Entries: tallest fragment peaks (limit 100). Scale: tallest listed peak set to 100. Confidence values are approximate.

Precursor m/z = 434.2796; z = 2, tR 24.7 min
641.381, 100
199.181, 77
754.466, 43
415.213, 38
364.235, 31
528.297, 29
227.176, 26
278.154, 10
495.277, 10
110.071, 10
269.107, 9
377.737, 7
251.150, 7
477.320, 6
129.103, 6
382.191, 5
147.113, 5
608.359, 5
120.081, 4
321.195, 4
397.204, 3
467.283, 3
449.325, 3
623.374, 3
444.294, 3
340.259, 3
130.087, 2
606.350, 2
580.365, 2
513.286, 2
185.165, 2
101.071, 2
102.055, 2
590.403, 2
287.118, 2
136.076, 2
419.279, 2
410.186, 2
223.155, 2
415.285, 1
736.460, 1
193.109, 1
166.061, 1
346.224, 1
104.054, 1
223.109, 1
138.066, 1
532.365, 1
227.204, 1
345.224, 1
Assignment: LLLLHMK (prob. 0.99)
Formula: C41H74N10O8S | Precursor error: +4.0 ppm | Explained intensity: 89% | Protein: Probable tRNA sulfurtransferase (thiI, Q6LXJ6) | Position in protein: 208-214 | Neutral mass: 866.545 Da | Order not fixed by the main ion series: none
Fragment matches:
641.381,y(5)
199.181,a(2)
754.466,y(6)
415.213,y(3)
364.235,int. LLH
528.297,y(4)
227.176,b(2)
278.154,y(2)
495.277,int. LLHM
110.071,immonium H
269.107,int. HM
377.737,y(6)²⁺
251.150,int. LH
477.320,int. LLLH
129.103,y(1)-H2O
382.191,int. LHM
147.113,y(1)
321.195,y(5)²⁺
397.204,y(3)-H2O
340.259,b(3)
130.087,y(1)-NH3
590.403,b(5)
223.155,int. LH-CO
104.054,immonium M

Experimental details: Species in the dataset: Nitratidesulfovibrio vulgaris str. Hildenborough and Methanococcus maripaludis S2. Sample details: treatment: monoculture; material: whole cells; medium: CCMA medium, anaerobic, 37 °C; time: stationary phase. The digesting enzyme was trypsin. MS2 spectra: HCD, acquired on Orbitrap Exploris 480.